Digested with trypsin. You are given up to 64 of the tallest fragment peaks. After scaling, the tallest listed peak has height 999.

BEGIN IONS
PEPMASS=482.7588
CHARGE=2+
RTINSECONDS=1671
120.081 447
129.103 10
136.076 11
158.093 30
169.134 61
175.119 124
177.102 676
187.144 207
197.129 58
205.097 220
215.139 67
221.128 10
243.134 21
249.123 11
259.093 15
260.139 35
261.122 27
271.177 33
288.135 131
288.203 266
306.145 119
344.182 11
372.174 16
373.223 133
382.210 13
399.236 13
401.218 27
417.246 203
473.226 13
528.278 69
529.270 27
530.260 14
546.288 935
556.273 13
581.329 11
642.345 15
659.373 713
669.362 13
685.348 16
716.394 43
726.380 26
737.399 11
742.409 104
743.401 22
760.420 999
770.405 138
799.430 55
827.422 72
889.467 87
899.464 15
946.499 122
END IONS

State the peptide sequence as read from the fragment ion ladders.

Precursor m/z 482.7588 at 2+ works out to 963.503 Da neutral mass.

y series (read from the C-terminus; start 19.018, water plus a proton):
y1 175.119: +156.101 = R
y2 288.203: +113.084 = L/I
y3 417.246: +129.043 = E
y4 546.288: +129.042 = E
y5 659.373: +113.085 = L/I
y6 760.420: +101.047 = T
From the last y ion to the whole peptide (MH+): 204.09 = a gap that may be F + G (this step gives no order)

Stepping through the b ions from the N-terminus, beginning from a proton (1.007):
b2 205.097: +204.090 = a gap that may be F + G (this step gives no order)
b3 306.145: +101.048 = T

Reading, N- to C-terminus: (204.090 Da)TLEELR (unresolved stretches are given as masses). Read L as L or I.

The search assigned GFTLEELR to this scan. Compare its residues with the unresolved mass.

- GF: calculated 204.090, observed 204.090
Calculated mass 963.503 Da; observed 963.503 Da.

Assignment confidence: 0.99
Explained peaks:
175.119 y1
288.203 y2
417.246 y3
546.288 y4
659.373 y5
760.420 y6
205.097 b2
306.145 b3
158.093 y1-NH3
271.177 y2-NH3
399.236 y3-H2O
528.278 y4-H2O
642.345 y5-NH3
742.409 y6-H2O
743.401 y6-NH3
288.135 b3-H2O
401.218 b4-H2O
530.260 b5-H2O
177.102 a2
187.144 int. TL-CO
197.129 int. TL-H2O
215.139 int. TL
221.128 int. FT-CO
243.134 int. LE
249.123 int. FT
259.093 int. EE
344.182 int. TLE
372.174 int. LEE
473.226 int. TLEE
120.081 immonium F